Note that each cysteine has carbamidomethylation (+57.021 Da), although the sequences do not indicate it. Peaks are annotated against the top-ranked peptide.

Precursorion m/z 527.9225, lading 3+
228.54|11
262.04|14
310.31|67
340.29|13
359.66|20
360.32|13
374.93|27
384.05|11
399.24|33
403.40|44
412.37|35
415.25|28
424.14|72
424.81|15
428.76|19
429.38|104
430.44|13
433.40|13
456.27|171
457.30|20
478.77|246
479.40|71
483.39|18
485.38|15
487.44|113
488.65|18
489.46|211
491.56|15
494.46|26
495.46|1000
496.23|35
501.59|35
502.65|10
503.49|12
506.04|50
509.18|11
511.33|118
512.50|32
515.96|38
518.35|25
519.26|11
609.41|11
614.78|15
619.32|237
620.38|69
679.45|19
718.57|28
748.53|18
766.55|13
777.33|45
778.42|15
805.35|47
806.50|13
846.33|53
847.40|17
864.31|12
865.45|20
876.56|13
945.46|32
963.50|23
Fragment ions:
y5++: 310.31
y3: 399.24
y7++: 403.40
b4-H3PO4: 412.37
y4: 456.27
y4 isotope: 457.30
y9++: 487.44
precursor-H3PO4+++: 495.46
b5-H3PO4: 511.33
b5-H3PO4 isotope: 512.50
y5: 619.32
b7-H3PO4: 679.45
b7: 777.33
b7 isotope: 778.42
y7: 805.35
y7 isotope: 806.50
b9-H2O: 945.46
b9: 963.50
Putative peptide: RVSS[+79.9663]VPASVYGHSR [favoured, 70%] or RVS[+79.9663]SVPASVYGHSR [outside chance, 25%]
Observed mass: 1580.746 Da

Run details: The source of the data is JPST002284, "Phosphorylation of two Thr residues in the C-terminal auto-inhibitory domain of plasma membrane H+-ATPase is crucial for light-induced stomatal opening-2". The sample was obtained from Arabidopsis thaliana. Sample conditions: material: guard cell protoplasts; extract: phosphopeptide enrichment (HAMMOC titania). Digestion: trypsin. Spectrometer: LTQ Orbitrap. Low-resolution MS/MS; allow 0.5 m/z on fragment masses.